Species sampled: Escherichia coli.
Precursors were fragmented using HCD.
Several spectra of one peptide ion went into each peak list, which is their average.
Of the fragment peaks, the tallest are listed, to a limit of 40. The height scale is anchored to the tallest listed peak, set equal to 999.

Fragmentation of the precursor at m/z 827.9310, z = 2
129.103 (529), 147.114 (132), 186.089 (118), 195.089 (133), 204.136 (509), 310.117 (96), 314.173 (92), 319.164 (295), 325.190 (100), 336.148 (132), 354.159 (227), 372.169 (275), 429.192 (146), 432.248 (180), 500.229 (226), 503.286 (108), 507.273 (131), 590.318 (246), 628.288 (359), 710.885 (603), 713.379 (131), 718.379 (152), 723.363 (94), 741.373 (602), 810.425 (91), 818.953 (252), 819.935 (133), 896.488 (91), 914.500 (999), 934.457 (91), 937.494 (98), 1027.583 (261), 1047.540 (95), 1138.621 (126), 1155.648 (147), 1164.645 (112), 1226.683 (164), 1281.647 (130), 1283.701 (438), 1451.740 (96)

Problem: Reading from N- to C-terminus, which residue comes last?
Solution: It is lysine (K).

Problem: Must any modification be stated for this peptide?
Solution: No, there is none to report.

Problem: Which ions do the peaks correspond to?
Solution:
- y1 +K, 147.114
- y2 +G, 204.136
- y3 +D, 319.164
- y4 +L, 432.248
- y5 +A, 503.286
- y6 +S, 590.318
- y7 +Q, 718.379
- y9 +PV, 914.500
- y10 +L, 1027.583
- y11 +Q, 1155.648
- y12 +A, 1226.683
- y13 +G, 1283.701
- y14(2+) +H, 710.885
- b3 +FSH, 372.169
- b4 +G, 429.192
- b5 +A, 500.229
- b6 +Q, 628.288
- b7 +L, 741.373
- b9 +PV, 937.494
- b14, 1451.740
- y1-18, 129.103
- y9-18, 896.488
- y11-17, 1138.621
- b3-18, 354.159
- b7-18, 723.363
- b10-18, 1047.540
- a7, 713.379
- int HG, 195.089
- int PVQ, 325.190

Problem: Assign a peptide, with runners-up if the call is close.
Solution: FSHGAQLPVQSALDGK (firm)